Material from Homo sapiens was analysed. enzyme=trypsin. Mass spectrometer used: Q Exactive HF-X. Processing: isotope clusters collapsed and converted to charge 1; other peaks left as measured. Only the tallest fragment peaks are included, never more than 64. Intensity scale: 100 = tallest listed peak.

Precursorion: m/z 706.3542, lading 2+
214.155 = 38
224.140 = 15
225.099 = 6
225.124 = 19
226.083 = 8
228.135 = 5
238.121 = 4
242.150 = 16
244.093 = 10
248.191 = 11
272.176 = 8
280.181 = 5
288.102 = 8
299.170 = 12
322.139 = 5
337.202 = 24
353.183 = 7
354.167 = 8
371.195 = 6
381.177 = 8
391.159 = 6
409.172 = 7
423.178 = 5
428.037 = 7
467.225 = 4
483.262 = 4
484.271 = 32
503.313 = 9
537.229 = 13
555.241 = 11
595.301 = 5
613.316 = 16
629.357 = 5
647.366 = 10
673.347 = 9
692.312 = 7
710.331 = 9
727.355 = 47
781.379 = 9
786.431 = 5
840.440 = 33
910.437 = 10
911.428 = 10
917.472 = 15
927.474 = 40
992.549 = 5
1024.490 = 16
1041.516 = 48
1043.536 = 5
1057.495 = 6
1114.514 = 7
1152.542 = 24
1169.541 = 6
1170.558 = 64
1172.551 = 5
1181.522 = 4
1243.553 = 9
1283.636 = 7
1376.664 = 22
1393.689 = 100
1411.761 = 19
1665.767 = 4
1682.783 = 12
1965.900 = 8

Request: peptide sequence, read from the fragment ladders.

The precursor sits at m/z 706.3542 with charge 2+, so the neutral mass is 1410.694 Da.

The y ions, taken from the C-terminus, build up from water plus a proton (19.018):
y 280.181: +261.163 = a stretch of undetermined residues
y 337.202: +57.021 = G
y 484.271: +147.069 = F
y 613.316: +129.045 = E
y 727.355: +114.039 = N
y 840.440: +113.085 = L/I
y 927.474: +87.034 = S
y 1041.516: +114.042 = N
y 1170.558: +129.042 = E
y 1283.636: +113.078 = L/I
From the last y ion to the whole peptide (MH+): 128.07 = Q

b ladder (N-terminus first), start = proton (1.007):
b2 242.150: +241.143 = possibly L/I + Q (order not shown)
b3 371.195: +129.045 = E

So far the sequence reads QLENSLNEFG{261.163}, with masses in place of the unread parts. Each L may be isoleucine.

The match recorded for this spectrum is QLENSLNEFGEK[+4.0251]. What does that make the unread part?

261.163 Da is EK[+4.0251], whose residues add up to 261.163.
Peptide mass: 1410.693 Da (calculated).

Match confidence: 99%
Assigned peaks: 214.155 is a2 | 224.140 is b2-H2O | 225.124 is b2-NH3 | 226.083 is int. EN-H2O | 228.135 is int. LN | 242.150 is b2 | 244.093 is int. EN | 280.181 is y2 | 337.202 is y3 | 353.183 is b3-H2O | 354.167 is b3-NH3 | 371.195 is b3 | 391.159 is int. NEF | 467.225 is b4-H2O | 484.271 is y4 | 555.241 is b5-NH3 | 595.301 is y5-H2O | 613.316 is y5 | 710.331 is y6-NH3 | 727.355 is y6 | 781.379 is b7-H2O | 840.440 is y7 | 927.474 is y8 | 1024.490 is y9-NH3 | 1041.516 is y9 | 1057.495 is b9-H2O | 1114.514 is b10-H2O | 1152.542 is y10-H2O | 1170.558 is y10 | 1243.553 is b11-H2O | 1283.636 is y11